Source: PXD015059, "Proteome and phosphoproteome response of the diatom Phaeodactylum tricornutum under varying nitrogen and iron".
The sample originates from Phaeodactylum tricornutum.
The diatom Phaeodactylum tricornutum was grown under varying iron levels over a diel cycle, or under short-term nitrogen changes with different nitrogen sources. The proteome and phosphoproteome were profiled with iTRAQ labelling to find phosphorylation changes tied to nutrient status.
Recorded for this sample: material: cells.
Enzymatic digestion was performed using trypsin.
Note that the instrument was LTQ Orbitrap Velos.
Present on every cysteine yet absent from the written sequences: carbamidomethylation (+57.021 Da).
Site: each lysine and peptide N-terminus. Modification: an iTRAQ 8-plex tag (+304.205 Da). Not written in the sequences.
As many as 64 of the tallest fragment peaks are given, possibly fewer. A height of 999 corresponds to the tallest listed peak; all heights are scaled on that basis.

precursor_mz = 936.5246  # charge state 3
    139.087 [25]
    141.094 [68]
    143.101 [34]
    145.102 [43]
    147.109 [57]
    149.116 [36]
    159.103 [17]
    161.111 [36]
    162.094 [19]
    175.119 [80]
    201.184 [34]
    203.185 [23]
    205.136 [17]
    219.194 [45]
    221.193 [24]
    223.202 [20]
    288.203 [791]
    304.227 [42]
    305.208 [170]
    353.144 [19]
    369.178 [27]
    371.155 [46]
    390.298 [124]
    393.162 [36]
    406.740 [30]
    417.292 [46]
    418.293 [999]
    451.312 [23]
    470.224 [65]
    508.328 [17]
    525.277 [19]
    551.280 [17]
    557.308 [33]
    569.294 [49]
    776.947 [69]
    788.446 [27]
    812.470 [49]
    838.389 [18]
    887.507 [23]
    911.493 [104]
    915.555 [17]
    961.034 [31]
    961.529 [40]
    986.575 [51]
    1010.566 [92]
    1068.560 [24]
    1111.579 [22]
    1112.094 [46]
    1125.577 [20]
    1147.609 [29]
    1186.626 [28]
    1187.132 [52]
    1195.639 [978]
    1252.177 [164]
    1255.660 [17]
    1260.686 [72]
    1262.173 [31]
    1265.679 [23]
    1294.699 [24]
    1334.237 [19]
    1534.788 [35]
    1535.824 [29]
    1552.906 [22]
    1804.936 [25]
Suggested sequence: IPASDVVPGDVVVLGTGDRVPGDIR, 90%
Theoretical neutral mass: 2806.5496 Da
Precursor mass error: +0.9 ppm
Intensity explained: 79%
Measured neutral mass: 2806.552 Da
Fragment ions:
y1: 175.119
y2: 288.203
int(VPGD): 369.178
int(PASD): 371.155
a1: 390.298
y7++: 406.740
b1: 418.293
int(PASDV): 470.224
y5: 557.308
int(PASDVV): 569.294
y15++: 776.947
b5: 788.446
y7: 812.470
b6: 887.507
y18++: 911.493
y19++: 961.034
y19++ iso1: 961.529
b7: 986.575
y20++: 1010.566
y10-NH3: 1068.560
y22++: 1111.579
y11-NH3: 1125.577
y24-H2O++: 1186.626
y24-NH3++: 1187.132
y24++: 1195.639
b23-NH3++: 1252.177
b10: 1255.660
b23++: 1260.686
y15-NH3: 1535.824
b13: 1552.906
y18-NH3: 1804.936